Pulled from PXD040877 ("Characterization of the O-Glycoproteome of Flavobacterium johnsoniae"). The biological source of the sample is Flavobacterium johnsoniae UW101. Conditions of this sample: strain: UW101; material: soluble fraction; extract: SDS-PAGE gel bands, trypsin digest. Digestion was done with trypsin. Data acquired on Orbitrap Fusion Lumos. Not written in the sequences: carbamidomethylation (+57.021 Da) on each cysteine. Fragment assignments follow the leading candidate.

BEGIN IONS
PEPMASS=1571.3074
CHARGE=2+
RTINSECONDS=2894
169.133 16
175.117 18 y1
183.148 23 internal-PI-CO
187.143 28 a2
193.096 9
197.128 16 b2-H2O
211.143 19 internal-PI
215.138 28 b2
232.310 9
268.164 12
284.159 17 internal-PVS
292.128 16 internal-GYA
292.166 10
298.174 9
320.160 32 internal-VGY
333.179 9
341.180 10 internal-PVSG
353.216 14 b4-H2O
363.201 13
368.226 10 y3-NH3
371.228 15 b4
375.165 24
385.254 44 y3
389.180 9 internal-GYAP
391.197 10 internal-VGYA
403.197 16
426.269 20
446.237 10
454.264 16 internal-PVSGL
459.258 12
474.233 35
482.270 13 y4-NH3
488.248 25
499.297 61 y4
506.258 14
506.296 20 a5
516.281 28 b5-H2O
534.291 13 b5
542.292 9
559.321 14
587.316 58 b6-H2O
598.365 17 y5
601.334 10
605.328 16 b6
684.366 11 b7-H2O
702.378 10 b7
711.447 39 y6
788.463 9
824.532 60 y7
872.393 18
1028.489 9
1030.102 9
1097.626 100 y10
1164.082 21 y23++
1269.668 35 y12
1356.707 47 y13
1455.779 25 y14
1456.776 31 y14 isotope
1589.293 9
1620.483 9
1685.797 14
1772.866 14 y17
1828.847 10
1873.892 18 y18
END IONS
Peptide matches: {"TIVGYAPIPVSGLTSDDVSGDGTDILVNPLR": "near certain"}
Elemental formula: C138H225N35O48 | Explained intensity: 73% | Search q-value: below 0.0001 | Protein match: SusC-like TonB-dependent receptor (Fjoh_0185, A5FNK1)